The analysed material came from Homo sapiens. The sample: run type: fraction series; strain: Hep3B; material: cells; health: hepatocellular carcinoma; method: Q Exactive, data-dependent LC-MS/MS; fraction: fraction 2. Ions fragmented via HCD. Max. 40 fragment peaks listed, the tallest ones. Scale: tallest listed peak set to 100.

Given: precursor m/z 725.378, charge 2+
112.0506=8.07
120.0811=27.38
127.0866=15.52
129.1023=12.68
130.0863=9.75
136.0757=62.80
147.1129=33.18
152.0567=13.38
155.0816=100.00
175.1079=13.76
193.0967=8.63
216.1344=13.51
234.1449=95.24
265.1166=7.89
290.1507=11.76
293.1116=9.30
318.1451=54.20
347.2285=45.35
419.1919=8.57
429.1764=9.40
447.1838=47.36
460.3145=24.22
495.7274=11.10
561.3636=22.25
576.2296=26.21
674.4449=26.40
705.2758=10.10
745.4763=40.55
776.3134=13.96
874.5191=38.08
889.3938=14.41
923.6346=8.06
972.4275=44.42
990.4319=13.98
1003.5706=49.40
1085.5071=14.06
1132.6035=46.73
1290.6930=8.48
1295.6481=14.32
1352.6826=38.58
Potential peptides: {"PGYEEEALTILSK": 0.99}
Modifications: none
Theoretical neutral mass: 1448.7399 Da
Bond coverage: 12 of 12
Assigned peaks:
y1 147.1129
y2 234.1449
y3 347.2285
y4 460.3145
y5 561.3636
y6 674.4449
y7 745.4763
y8 874.5191
y9 1003.5706
y10 1132.6035
y11 1295.6481
y12 1352.6826
b2 155.0816
b3 318.1451
b4 447.1838
b5 576.2296
b6 705.2758
b7 776.3134
b8 889.3938
b9 990.4319
y1-H2O 129.1023
y1-NH3 130.0863
y2-H2O 216.1344
b4-H2O 429.1764
b9-H2O 972.4275
b10-H2O 1085.5071
a2 127.0866
a3 290.1507
a4 419.1919
int YE-CO 265.1166
int YE 293.1116
immonium Y 136.0757